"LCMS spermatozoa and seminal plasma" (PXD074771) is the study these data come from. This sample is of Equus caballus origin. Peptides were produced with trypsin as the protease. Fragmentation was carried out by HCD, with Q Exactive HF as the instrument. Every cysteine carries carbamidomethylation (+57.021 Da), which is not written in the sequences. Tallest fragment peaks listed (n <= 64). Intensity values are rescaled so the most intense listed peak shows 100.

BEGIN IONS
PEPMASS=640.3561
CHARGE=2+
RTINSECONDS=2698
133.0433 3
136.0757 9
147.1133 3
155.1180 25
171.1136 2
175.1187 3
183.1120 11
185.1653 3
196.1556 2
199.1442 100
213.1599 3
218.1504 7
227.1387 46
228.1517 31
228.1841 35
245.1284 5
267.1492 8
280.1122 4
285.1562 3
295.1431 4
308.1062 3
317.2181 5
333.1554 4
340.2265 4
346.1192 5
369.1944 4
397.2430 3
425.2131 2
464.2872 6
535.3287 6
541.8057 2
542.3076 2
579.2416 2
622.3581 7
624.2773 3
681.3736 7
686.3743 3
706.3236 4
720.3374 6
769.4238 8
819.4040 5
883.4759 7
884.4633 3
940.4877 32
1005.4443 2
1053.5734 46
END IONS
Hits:
1) (+26.02)-TVLGNFSAFVAK 80%
Measured neutral mass: 1278.698 Da
Assignments:
199.1442	a2
1053.5734	y10
227.1387	b2
940.4877	y9
769.4238	y7
218.1504	y2
622.3581	y6
883.4759	y8
464.2872	y4
535.3287	y5
317.2181	y3
340.2265	b3
285.1562	LGN internal
147.1133	y1
213.1599	VL internal
185.1653	VL-CO internal
397.2430	b4
171.1136	LG internal